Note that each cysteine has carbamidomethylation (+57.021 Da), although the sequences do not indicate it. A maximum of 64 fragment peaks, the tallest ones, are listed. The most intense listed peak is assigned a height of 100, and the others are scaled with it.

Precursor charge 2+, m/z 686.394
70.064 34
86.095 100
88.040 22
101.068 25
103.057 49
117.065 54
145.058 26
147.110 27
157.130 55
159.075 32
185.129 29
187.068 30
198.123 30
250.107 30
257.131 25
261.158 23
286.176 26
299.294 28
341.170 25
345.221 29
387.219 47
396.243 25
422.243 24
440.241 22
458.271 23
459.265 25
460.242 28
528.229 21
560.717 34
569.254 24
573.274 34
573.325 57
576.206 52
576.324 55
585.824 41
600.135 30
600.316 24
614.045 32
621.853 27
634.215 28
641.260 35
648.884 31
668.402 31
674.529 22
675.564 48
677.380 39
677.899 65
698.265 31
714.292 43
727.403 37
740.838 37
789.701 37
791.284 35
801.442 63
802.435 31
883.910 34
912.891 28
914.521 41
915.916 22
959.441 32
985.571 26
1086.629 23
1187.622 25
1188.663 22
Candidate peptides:
1) IATTALDIIDVAR [secure, 99%]
Mods: none | Calculated monoisotopic mass: 1370.7769 Da | Bond coverage: 8 of 12 | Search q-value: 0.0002 | Protein: Bifunctional 3-dehydroquinate dehydratase/shikimate dehydrogenase (L484_006716, W9RA22) | Location: 142-154 | Neutral mass: 1370.773 Da | Order not fixed by the main ion series: I1-A2, D7-I8, V11-R13
Peak annotations: y3 (345.221); y4 (460.242); y5 (573.325); y7 (801.442); y8 (914.521); y9 (985.571); y10 (1086.629); b2 (185.129); b3 (286.176); b4 (387.219); y6-18 (668.402); y11-17^2 (585.824); b5-18 (440.241); a2 (157.130); parent-18^2 (677.380); L/I immonium (86.095)

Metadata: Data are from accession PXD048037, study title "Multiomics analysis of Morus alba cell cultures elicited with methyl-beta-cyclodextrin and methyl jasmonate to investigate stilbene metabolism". Biological source: Morus alba. Experimental condition: material: suspension culture cells; extract: total protein, phenol extraction, tryptic digest; time: 24 h. enzyme=trypsin. Peptides were fragmented with CID and the spectra were recorded on 6550 iFunnel Q-TOF LC/MS.